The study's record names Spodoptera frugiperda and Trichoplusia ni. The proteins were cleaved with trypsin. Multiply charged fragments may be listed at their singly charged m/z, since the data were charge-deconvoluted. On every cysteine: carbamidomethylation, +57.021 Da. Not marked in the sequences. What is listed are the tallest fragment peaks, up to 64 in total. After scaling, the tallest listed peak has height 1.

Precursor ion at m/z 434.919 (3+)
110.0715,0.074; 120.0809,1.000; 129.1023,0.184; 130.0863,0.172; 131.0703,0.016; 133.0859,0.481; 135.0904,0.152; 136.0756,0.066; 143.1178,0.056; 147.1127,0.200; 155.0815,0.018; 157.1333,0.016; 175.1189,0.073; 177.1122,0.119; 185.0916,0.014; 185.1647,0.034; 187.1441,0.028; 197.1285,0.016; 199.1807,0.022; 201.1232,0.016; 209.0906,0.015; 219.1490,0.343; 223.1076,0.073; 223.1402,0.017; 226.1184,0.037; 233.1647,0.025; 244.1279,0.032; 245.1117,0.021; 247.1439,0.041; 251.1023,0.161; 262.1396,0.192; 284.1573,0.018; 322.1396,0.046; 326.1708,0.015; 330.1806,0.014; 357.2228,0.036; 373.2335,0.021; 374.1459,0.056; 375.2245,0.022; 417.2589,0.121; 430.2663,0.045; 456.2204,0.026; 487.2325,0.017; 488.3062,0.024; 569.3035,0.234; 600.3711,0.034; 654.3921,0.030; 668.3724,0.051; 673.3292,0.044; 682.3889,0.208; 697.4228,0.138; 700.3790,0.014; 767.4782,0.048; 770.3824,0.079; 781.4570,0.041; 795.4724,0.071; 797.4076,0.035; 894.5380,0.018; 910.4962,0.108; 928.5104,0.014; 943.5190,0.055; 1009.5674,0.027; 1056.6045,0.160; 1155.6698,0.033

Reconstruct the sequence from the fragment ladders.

Neutral mass 1301.735 Da (precursor m/z 434.919, 3+).

From a start of water plus a proton (19.018), the y ions read from the C-terminal end:
y1 147.1127: +128.0949 = K
y2 262.1396: +115.0269 = D
y3 375.2245: +113.0849 = L/I
y4 488.3062: +113.0817 = L/I
y 943.5190: +455.2128 = a gap (residues unknown)
y 1056.6045: +113.0855 = L/I
y 1155.6698: +99.0653 = V
Step from the last y ion to MH+: 147.07 = F

That gives FVL[gap 455.2128]LLDK; these steps do not settle the rest. I and L are not distinguished.

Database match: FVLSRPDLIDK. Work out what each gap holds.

SRPD accounts for the 455.2128 gap (calc. 455.213).
Total: 1301.734 Da calculated, 1301.735 Da from the precursor.

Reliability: firm, 99%
What each peak is:
- 120.0809: Imm-F
- 129.1023: y1-H2O
- 130.0863: y1-NH3
- 147.1127: y1
- 201.1232: int LS
- 219.1490: a2
- 244.1279: y2-H2O
- 245.1117: y2-NH3
- 247.1439: b2
- 262.1396: y2
- 326.1708: int PDL
- 357.2228: int LSR
- 375.2245: y3
- 456.2204: int SRPD
- 488.3062: y4
- 943.5190: y8
- 1056.6045: y9
- 1155.6698: y10